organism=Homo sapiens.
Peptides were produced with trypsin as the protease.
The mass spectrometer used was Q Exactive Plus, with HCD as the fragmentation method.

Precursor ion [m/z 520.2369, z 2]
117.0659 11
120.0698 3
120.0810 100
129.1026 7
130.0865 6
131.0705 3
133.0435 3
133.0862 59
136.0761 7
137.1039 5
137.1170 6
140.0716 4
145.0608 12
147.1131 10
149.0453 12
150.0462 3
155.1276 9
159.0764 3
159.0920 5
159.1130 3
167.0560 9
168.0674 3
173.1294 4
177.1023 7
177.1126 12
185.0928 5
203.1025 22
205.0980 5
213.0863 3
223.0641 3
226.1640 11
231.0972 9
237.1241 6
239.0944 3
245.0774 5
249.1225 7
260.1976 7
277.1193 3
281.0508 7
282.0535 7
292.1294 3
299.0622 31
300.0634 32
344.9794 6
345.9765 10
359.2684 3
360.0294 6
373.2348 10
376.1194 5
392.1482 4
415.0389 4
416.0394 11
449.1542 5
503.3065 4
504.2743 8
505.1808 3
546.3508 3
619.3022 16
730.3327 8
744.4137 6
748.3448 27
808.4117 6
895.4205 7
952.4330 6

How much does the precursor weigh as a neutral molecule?
Neutral mass = 2 × (m/z − 1.00728) = 1038.459 Da.

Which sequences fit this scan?
SGFEDMFAK(+8) (very strong, 99%)

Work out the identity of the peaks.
{"imm(F)": 120.0810, "y_6": 748.3448, "y_5": 619.3022, "b_2": 145.0608, "a_2": 117.0659, "y_2": 226.1640, "y_3": 373.2348, "y_1": 155.1276, "y_4": 504.2743, "y_6-H2O": 730.3327, "y_7": 895.4205, "y_8": 952.4330, "y_1-H2O": 137.1170, "internal EDM": 376.1194, "internal FED": 392.1482, "b_3": 292.1294}

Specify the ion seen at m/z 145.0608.
m/z 145.0608 is labelled b_2, which refers to the first 2 residues (SG), charge 1+.

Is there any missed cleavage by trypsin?
The peptide contains none.